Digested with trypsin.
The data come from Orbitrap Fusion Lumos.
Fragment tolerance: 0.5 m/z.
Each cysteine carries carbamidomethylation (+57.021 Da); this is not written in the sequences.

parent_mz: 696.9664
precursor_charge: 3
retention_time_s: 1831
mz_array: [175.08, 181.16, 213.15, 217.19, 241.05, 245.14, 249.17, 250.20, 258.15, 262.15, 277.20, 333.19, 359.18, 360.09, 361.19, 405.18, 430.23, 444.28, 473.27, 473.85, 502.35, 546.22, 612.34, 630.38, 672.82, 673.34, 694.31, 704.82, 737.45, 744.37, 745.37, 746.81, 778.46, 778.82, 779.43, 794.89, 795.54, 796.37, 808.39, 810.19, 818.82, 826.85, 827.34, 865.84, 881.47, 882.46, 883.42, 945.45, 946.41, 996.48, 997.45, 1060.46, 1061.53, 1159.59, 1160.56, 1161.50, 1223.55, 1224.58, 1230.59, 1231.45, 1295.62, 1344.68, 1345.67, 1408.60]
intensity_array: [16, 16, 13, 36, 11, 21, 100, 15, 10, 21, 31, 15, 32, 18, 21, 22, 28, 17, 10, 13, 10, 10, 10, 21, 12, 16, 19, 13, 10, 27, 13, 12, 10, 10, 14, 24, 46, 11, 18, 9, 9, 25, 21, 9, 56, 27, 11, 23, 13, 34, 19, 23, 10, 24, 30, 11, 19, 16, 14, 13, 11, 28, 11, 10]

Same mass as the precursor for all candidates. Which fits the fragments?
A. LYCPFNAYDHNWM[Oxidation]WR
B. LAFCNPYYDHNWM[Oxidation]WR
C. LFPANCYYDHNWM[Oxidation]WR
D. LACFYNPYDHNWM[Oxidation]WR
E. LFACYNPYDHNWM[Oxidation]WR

The peptide is LYCPFNAYDHNWM[Oxidation]WR (A).

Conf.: 98%
Assigned peaks: 175.08 [y1], 181.16 [y2^2], 249.17 [a2], 277.20 [b2], 361.19 [y2], 473.27 [y6^2], 612.34 [y8^2], 694.31 [y4], 704.82 [y10^2], 778.46 [y11^2], 795.54 [b6], 796.37 [b6 isotope], 808.39 [y5], 826.85 [y12^2], 945.45 [y6], 946.41 [y6 isotope], 1060.46 [y7], 1061.53 [y7 isotope], 1223.55 [y8], 1224.58 [y8 isotope], 1408.60 [y10]